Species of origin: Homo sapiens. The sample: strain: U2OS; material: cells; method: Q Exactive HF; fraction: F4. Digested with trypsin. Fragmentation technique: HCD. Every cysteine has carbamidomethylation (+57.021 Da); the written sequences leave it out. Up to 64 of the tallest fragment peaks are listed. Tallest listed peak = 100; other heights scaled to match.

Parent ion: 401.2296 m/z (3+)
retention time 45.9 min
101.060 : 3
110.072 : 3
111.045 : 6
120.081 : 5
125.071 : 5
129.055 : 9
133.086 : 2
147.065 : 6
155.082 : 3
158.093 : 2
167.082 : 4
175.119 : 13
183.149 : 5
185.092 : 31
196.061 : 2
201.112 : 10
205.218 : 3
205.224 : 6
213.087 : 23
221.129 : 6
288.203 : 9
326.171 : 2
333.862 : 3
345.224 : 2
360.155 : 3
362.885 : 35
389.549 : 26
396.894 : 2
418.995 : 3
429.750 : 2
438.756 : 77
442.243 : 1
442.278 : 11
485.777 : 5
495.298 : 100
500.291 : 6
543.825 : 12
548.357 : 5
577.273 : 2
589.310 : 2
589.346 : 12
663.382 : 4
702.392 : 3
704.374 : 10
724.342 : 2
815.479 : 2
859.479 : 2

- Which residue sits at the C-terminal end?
  Arginine, i.e. R.

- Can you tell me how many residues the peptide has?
  10 amino acid residues.

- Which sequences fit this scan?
  DPLGRDFLLR
How sure: secure
Next best: none close

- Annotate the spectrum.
  495.30 y8++; 438.76 y7++; 362.89 y9+++; 185.09 a2; 213.09 b2; 175.12 y1; 543.83 y9++; 288.20 y2; 548.36 y4; 120.08 immonium F; 663.38 y5; 158.09 y1-NH3; 859.48 y7-NH3; 429.75 y7-H2O++; 326.17 b3; 442.24 internal LGRD